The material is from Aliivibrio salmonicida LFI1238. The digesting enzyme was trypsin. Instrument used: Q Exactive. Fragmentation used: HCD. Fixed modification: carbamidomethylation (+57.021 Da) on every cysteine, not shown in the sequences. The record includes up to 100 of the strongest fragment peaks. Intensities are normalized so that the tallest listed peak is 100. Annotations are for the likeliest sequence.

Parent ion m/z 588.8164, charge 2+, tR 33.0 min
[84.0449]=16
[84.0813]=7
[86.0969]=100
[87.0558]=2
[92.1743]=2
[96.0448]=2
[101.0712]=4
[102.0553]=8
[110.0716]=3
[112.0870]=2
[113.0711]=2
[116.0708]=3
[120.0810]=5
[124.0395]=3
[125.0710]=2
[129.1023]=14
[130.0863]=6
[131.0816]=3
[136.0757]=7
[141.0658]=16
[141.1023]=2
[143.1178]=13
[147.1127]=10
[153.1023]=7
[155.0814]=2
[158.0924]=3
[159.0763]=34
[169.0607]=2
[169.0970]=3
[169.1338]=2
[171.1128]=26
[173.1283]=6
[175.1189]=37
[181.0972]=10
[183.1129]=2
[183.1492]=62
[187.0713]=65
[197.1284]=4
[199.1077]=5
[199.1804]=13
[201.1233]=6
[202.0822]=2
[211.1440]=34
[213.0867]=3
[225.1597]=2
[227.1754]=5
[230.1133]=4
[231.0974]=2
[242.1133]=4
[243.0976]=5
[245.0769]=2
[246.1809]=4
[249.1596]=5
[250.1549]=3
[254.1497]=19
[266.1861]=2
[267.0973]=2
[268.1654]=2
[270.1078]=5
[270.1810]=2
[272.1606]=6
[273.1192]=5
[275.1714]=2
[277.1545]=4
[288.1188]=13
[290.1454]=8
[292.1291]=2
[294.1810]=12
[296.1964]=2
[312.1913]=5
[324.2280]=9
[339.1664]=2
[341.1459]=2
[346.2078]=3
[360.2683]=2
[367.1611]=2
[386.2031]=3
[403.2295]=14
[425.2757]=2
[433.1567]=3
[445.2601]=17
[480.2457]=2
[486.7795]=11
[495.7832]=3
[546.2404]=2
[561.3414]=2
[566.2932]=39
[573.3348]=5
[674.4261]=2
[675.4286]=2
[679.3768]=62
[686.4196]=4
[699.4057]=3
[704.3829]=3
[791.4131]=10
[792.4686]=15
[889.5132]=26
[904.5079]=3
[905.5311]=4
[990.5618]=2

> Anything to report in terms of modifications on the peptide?
Nope.

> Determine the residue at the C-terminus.
It is arginine (R).

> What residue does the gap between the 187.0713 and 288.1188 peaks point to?
The match is threonine (T): gap 101.0475, residue mass 101.0477.

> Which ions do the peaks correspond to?
y1+ = 175.1189, y2+ = 290.1454, y3+ = 403.2295, y4+ = 566.2932, y5+ = 679.3768, y6+ = 792.4686, y7+ = 889.5132, y7++ = 445.2601, y8+ = 990.5618, y8++ = 495.7832, b2+ = 187.0713, b3+ = 288.1188, y1-NH3+ = 158.0924, y2-NH3+ = 273.1192, y3-NH3+ = 386.2031, y8-H2O++ = 486.7795, b2-H2O+ = 169.0607, b3-H2O+ = 270.1078, b4-H2O+ = 367.1611, b5-H2O+ = 480.2457, a2+ = 159.0763, internal TP-CO = 171.1128, internal TP-H2O = 181.0972, internal PI-CO = 183.1492, internal TP = 199.1077, internal IL-CO = 199.1804, internal PI = 211.1440, internal ET-H2O = 213.0867, internal IL = 227.1754, internal ET = 231.0974, internal LY-CO = 249.1596, internal LY = 277.1545, internal TPI-H2O = 294.1810, internal TPI = 312.1913, internal PIL = 324.2280, internal TPIL = 425.2757, immonium E-H2O = 84.0449, immonium L/I = 86.0969, immonium E = 102.0553, immonium R-NH3 = 112.0870, immonium Y = 136.0757

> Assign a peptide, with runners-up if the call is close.
GETPILYIDR - 0.99

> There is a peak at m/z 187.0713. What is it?
mz=187.0713; ion=b2+; description=the first 2 residues (GE), charge 1+